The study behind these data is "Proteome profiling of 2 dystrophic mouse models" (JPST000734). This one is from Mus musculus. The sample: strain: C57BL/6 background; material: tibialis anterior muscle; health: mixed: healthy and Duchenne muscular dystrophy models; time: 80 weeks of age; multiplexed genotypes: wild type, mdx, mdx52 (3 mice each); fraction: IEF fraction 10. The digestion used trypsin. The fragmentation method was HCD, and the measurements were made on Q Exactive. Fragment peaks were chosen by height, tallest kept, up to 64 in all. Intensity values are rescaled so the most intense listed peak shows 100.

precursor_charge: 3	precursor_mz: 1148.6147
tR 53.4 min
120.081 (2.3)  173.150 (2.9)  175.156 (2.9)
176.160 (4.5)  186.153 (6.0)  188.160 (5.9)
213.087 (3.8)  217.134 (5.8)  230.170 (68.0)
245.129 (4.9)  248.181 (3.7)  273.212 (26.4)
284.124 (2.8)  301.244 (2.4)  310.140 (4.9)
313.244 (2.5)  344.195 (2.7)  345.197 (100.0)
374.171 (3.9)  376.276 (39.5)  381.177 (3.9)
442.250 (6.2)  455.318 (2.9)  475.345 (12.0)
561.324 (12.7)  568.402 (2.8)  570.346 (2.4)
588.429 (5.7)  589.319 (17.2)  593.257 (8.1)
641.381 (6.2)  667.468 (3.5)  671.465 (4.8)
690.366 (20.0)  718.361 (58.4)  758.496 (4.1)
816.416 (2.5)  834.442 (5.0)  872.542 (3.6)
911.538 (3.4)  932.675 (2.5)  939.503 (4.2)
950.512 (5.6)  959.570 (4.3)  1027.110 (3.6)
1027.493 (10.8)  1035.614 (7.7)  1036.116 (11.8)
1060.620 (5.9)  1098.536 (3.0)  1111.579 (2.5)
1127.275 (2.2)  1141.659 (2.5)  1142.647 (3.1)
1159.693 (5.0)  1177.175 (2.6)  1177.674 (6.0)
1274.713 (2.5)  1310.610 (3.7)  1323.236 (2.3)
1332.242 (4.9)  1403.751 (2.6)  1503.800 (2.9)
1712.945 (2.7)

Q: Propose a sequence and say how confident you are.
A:
1) (+229.16)-DPFEPPDAPDK(+229.16)PIVEDVTSNSM(+15.99)LVK(+229.16), probability 99%

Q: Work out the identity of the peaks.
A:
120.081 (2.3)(imm. F)  173.150 (2.9)(?)  175.156 (2.9)(?)
176.160 (4.5)(?)  186.153 (6.0)(?)  188.160 (5.9)(?)
213.087 (3.8)(int(PD))  217.134 (5.8)(int(PF-CO))  230.170 (68.0)(cleaved tag)
245.129 (4.9)(int(PF))  248.181 (3.7)(?)  273.212 (26.4)(?)
284.124 (2.8)(int(PDA))  301.244 (2.4)(?)  310.140 (4.9)(int(PPD))
313.244 (2.5)(?)  344.195 (2.7)(?)  345.197 (100.0)(b1)
374.171 (3.9)(int(PFE))  376.276 (39.5)(y1)  381.177 (3.9)(int(PPDA))
442.250 (6.2)(b2)  455.318 (2.9)(int(K(+229.16)P))  475.345 (12.0)(y2)
561.324 (12.7)(a3)  568.402 (2.8)(int(K(+229.16)PI))  570.346 (2.4)(int(PDK(+229.16)))
588.429 (5.7)(y3)  589.319 (17.2)(b3)  593.257 (8.1)(int(PPDAPD))
641.381 (6.2)(int(APDK(+229.16)))  667.468 (3.5)(int(K(+229.16)PIV))  671.465 (4.8)(y4-CH4SO)
690.366 (20.0)(a4)  718.361 (58.4)(b4)  758.496 (4.1)(y5-CH4SO)
816.416 (2.5)(?)  834.442 (5.0)(b11++)  872.542 (3.6)(y6-CH4SO)
911.538 (3.4)(?)  932.675 (2.5)(?)  939.503 (4.2)(b13++)
950.512 (5.6)(?)  959.570 (4.3)(y7-CH4SO)  1027.110 (3.6)(?)
1027.493 (10.8)(b7)  1035.614 (7.7)(?)  1036.116 (11.8)(?)
1060.620 (5.9)(y8-CH4SO)  1098.536 (3.0)(b8)  1111.579 (2.5)(?)
1127.275 (2.2)(precursor-CH4SO+++)  1141.659 (2.5)(?)  1142.647 (3.1)(?)
1159.693 (5.0)(y9-CH4SO)  1177.175 (2.6)(?)  1177.674 (6.0)(?)
1274.713 (2.5)(y10-CH4SO)  1310.610 (3.7)(b10)  1323.236 (2.3)(?)
1332.242 (4.9)(?)  1403.751 (2.6)(y11-CH4SO)  1503.800 (2.9)(?)
1712.945 (2.7)(?)

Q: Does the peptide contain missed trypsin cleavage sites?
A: None were missed.